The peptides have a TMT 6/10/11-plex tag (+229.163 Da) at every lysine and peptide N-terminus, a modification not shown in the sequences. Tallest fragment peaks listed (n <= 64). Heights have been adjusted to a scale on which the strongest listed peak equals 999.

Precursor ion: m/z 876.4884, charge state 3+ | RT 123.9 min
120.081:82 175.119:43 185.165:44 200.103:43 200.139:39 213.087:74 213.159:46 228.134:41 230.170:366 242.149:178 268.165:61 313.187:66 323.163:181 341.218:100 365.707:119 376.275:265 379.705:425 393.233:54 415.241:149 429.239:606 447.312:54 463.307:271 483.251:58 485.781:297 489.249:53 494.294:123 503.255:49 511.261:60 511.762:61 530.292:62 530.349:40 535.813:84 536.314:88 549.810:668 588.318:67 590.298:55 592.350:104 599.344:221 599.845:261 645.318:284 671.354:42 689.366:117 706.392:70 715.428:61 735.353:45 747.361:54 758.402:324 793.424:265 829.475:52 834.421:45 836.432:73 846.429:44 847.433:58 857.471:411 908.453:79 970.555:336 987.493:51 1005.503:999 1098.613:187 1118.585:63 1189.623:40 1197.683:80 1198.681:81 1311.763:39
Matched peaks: 185.165 is int(LV-CO), 200.103 is int(QA), 200.139 is int(QV-CO), 213.087 is int(PD), 213.159 is int(LV), 228.134 is int(QV), 230.170 is cleaved tag, 242.149 is int(LQ), 313.187 is int(LQA), 323.163 is b3++, 341.218 is int(VLQ), 376.275 is y1, 379.705 is b4++, 393.233 is b1, 429.239 is b5++, 463.307 is y2, 485.781 is b6++, 503.255 is y7++, 530.292 is b2, 549.810 is b7++, 592.350 is y3, 599.344 is b8++, 599.845 is b8++ isotope, 645.318 is b3, 689.366 is y4-NH3, 706.392 is y4, 758.402 is b4, 793.424 is y5, 829.475 is a5, 857.471 is b5, 908.453 is y6, 970.555 is b6, 987.493 is y7-H2O, 1005.503 is y7, 1098.613 is b7, 1118.585 is y8, 1189.623 is y9, 1197.683 is b8, 1198.681 is b8 isotope
Proposed peptides:
  YHDLVLQVLQAIPDSNESK: secure
PTMs: only the fixed ones
Error: +2.3 ppm
Share of listed intensity explained: 83%
Cleavages seen: 17 of 18
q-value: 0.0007
Source protein: E3 UFM1-protein ligase 1 homolog (Ufl1, Q9VI55)
Residues: 735-753
Precursor neutral mass: 2626.443 Da
Order not fixed by the main ion series: L9-Q10

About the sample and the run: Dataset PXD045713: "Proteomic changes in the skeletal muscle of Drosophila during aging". The sample was sourced from Drosophila melanogaster. The sample: run type: fraction series; strain: w1118; material: thorax (skeletal muscle), male; mixed conditions: age 1 week and 8 weeks; fraction: 7. Cleaved with trypsin. Fragmentation: HCD; instrument: Orbitrap Fusion.